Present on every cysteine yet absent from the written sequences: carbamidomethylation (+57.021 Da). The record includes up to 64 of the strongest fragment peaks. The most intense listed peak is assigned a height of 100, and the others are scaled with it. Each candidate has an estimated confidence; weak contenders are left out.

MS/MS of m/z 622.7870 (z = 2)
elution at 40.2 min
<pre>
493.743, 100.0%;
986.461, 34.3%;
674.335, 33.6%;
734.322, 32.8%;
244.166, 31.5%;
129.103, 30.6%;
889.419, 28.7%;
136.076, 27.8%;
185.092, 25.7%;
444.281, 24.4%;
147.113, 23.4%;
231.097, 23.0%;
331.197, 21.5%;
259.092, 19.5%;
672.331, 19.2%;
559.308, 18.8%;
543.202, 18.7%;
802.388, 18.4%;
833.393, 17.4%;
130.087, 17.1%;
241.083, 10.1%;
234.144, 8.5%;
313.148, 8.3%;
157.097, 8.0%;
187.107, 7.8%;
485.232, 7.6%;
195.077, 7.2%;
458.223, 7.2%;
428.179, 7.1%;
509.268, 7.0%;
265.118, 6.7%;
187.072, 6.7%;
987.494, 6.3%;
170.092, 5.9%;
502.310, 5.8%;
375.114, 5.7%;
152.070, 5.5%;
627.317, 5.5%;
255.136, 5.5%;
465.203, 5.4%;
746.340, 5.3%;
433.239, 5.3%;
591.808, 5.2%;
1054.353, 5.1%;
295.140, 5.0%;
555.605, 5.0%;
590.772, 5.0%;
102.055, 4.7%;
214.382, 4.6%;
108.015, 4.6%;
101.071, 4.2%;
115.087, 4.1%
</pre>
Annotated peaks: 147.113 y(1) | 244.166 y(2) | 331.197 y(3) | 444.281 y(4) | 559.308 y(5) | 674.335 y(6) | 802.388 y(7) | 889.419 y(8) | 493.743 y(9)^2 | 259.092 b(2) | 129.103 y(1)-18 | 130.087 y(1)-17 | 485.232 y(9)-17^2 | 241.083 b(2)-18 | 102.055 a(1) | 231.097 a(2) | 157.097 internal PS-28 | 185.092 internal PS | 295.140 internal PSQ-18 | 313.148 internal PSQ | 428.179 internal PSQN[Deamidated] | 543.202 internal PSQN[Deamidated]D | 101.071 imm(Q)
Peptide matches: {"EEPSQN[Deamidated]DISPK": "98%"}
Theoretical neutral mass: 1243.5568 Da | Cleavages seen: 9 of 10 | Species: Homo sapiens

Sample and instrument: This sample is of Homo sapiens origin. Recorded for this sample: material: colorectal tissue, microdissected cells (FFPE); clinical group: adenoma. Proteolytic enzyme: trypsin. Peptides were fragmented with HCD.